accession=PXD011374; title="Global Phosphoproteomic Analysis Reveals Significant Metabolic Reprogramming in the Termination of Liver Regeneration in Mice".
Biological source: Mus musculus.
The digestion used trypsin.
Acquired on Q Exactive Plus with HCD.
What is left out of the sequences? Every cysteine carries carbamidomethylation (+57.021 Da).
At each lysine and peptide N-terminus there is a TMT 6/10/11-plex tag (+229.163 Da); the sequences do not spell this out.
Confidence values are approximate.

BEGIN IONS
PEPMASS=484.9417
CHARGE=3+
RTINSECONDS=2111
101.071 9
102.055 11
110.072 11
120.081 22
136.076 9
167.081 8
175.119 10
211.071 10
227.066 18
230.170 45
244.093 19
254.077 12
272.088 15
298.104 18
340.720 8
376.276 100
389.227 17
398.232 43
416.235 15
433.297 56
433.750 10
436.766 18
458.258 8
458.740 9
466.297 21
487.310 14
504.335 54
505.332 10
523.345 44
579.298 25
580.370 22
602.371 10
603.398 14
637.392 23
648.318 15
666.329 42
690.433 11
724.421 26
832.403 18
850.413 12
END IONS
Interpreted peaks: 101.071 immonium Q | 102.055 immonium E | 136.076 immonium Y | 230.170 intact tag | 376.276 y1 | 416.235 b2 | 487.310 y2-NH3 | 504.335 y2 | 579.298 b3 | 603.398 y3 | 648.318 b4-H2O | 666.329 b4 | 690.433 y4 | 832.403 b6-H2O | 850.413 b6
Hits: {"GEYSPSVQK": 0.99}
PTMs: only the fixed ones
Chemical formula: C59[13C]8H107N13[15N]2O20
Precursor mass error: +0.5 ppm
Bonds covered: 7 of 8
Residues whose order the peaks leave open: G1-E2